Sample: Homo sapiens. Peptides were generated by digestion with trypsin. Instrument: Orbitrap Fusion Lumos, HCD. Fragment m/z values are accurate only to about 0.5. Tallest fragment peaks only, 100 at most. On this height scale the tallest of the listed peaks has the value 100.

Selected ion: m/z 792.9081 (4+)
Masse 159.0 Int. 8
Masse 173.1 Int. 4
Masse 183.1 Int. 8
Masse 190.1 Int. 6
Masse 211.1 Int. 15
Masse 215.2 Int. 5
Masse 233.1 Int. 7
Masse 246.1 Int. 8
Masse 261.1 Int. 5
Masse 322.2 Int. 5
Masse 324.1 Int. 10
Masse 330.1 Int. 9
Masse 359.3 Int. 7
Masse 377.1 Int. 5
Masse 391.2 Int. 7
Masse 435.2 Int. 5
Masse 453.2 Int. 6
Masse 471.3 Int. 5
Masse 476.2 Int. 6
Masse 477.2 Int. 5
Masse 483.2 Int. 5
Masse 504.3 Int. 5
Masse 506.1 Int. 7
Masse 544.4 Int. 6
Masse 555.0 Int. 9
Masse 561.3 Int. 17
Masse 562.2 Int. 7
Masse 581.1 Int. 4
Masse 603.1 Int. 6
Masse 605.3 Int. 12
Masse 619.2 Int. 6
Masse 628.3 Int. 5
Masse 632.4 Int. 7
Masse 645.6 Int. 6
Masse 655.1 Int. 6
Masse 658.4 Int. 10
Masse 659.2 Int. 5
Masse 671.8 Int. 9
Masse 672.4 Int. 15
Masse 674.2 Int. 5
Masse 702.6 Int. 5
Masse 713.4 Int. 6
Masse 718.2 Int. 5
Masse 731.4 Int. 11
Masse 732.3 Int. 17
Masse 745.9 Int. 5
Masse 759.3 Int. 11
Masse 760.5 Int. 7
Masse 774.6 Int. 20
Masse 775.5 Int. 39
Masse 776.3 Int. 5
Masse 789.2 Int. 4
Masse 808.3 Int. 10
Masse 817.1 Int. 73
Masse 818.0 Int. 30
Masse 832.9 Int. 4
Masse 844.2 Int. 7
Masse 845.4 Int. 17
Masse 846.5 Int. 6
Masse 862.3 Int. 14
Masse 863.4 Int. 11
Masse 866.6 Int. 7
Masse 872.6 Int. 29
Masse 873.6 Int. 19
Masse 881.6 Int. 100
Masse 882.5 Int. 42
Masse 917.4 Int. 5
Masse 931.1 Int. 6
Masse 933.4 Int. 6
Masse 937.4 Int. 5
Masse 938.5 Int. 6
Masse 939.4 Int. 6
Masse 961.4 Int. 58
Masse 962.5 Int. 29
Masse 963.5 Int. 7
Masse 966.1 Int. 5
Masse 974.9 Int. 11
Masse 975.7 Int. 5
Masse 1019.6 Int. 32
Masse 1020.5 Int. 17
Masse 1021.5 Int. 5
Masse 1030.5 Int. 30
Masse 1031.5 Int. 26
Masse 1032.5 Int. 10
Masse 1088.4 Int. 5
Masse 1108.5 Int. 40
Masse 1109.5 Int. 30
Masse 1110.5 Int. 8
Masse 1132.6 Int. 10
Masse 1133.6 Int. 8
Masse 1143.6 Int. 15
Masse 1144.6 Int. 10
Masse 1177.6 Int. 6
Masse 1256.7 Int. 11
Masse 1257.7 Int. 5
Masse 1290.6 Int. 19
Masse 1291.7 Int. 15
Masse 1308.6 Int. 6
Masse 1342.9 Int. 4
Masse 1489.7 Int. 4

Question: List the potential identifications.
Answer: GLYGIKDDVFLSVPC[+305.0682]ILGQNGISDLVK - 0.90

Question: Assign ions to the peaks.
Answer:
* 246.1 = y(2)
* 359.3 = y(3)
* 561.3 = y(5)
* 731.4 = y(7)
* 845.4 = y(8)
* 1030.5 = y(10)
* 1143.6 = y(11)
* 1256.7 = y(12)
* 832.9 = y(13)++
* 881.6 = y(14)++
* 931.1 = y(15)++
* 974.9 = y(16)++
* 391.2 = b(4)
* 504.3 = b(5)
* 632.4 = b(6)
* 862.3 = b(8)
* 961.4 = b(9)
* 1108.5 = b(10)
* 555.0 = b(10)++
* 1308.6 = b(12)
* 713.4 = y(7)-H2O
* 872.6 = y(14)-H2O++
* 1290.6 = b(12)-H2O
* 476.2 = a(5)
* 933.4 = a(9)
* 562.2 = y(5) 13C
* 846.5 = y(8) 13C
* 962.5 = b(9) 13C
* 1109.5 = b(10) 13C
* 1144.6 = y(11) 13C
* 1257.7 = y(12) 13C
* 1291.7 = b(12)-H2O 13C

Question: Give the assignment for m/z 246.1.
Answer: m/z: 246.1 | Ion: y(2) | Description: the last 2 residues (VK), charge 1+

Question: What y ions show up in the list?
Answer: y2, y3, y5, y7, y8, y10, y11, y12, y13, y14, y15 and y16.

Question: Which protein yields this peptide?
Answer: L-lactate dehydrogenase A chain (LDHA, P00338), residues 279 to 305.

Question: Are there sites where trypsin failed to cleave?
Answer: 1; cleavage was missed after K6.